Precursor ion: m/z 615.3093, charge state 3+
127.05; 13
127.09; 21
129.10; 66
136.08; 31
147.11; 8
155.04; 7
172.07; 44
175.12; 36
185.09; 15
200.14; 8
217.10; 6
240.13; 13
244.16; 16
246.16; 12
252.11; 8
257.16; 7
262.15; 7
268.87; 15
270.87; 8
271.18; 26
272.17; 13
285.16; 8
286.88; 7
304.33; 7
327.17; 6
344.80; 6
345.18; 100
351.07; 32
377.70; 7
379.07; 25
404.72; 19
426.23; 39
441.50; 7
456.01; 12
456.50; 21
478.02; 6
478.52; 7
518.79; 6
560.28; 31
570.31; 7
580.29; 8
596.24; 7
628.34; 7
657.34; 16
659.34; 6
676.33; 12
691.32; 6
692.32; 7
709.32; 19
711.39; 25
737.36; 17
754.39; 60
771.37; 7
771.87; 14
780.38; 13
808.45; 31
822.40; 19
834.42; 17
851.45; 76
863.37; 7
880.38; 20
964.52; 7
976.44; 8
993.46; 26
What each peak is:
  175.12 y1
  262.15 y2
  570.31 y4
  657.34 y5
  754.39 y6
  377.70 y6^2
  851.45 y7
  426.23 y7^2
  780.38 y13^2
  172.07 b2
  285.16 b3
  880.38 b8
  993.46 b9
  737.36 y6-NH3
  834.42 y7-NH3
  771.87 y13-NH3^2
  155.04 b2-NH3
  863.37 b8-NH3
  976.44 b9-NH3
  257.16 a3
  580.29 int PSHK[Carbamyl]S
Best hit: GNIETNHNLPPSHK[Carbamyl]SR
Conf.: 90%
Next best: none in contention
Modified residues: carbamylation on K14; Elemental formula: C76H122N28O26; Calculated mass: 1842.9085 Da; Precursor mass error: -1.3 ppm; Matched intensity: 38%; Backbone bonds with an ion: 9 of 15; Organism: Homo sapiens; Residues whose order the peaks leave open: G1-N2, E4-N8, H13-K14

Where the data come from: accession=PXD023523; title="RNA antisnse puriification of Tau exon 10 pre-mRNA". Organism(s): Homo sapiens. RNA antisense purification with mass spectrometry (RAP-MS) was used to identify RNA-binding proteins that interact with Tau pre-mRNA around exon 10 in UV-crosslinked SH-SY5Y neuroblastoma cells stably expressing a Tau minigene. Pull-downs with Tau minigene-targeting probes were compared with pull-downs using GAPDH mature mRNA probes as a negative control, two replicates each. Experimental condition: strain: SH-SY5Y; material: cells; genotype: stably expressing Tau minigene; treatment: Tau minigene pre-mRNA probe pull-down; extract: RNA antisense purification after UV crosslinking. Protein cleavage by trypsin. For these measurements the instrument was Q Exactive HF and fragmentation was done by HCD.